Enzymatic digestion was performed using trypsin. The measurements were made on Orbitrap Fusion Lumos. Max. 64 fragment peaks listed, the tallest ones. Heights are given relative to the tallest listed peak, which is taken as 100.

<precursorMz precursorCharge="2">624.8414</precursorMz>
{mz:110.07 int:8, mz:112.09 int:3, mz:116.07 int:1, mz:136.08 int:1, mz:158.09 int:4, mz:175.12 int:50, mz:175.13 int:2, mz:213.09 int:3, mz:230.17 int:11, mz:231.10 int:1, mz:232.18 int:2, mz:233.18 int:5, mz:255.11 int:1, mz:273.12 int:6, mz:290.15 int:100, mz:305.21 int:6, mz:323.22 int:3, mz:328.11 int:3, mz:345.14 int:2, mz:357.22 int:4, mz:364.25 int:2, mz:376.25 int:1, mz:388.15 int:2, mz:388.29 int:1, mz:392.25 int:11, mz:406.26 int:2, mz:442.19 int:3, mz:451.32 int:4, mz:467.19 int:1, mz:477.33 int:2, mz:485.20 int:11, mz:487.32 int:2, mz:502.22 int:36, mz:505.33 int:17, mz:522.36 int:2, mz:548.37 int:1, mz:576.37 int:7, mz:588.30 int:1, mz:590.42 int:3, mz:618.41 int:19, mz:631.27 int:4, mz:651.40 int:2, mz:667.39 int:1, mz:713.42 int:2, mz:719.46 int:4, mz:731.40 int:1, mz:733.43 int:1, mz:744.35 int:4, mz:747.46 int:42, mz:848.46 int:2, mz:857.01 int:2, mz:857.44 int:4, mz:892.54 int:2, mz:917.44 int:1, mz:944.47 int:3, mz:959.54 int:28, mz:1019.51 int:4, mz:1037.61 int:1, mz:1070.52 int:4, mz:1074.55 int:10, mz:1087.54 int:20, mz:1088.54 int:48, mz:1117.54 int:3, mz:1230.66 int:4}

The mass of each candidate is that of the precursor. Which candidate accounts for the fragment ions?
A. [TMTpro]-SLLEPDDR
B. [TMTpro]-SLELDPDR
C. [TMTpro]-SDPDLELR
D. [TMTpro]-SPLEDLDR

A, that is, [TMTpro]-SLLEPDDR. Ion matches (b and y): 12 for A, 10 for B, 4 for C and 6 for D.

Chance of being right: 0.99
Ions assigned: y1 (175.12) | y2 (290.15) | y4 (502.22) | y5 (631.27) | y6 (744.35) | y7 (857.44) | b1 (392.25) | b2 (505.33) | b3 (618.41) | b4 (747.46) | b6 (959.54) | b7 (1074.55) | y1-NH3 (158.09) | y2-NH3 (273.12) | y3-NH3 (388.15) | y4-NH3 (485.20) | b2-H2O (487.32) | a1 (364.25) | a2 (477.33) | a3 (590.42) | a4 (719.46) | internal-PD (213.09) | internal-PDD (328.11) | R-NH3 immonium (112.09) | intact tag (305.21)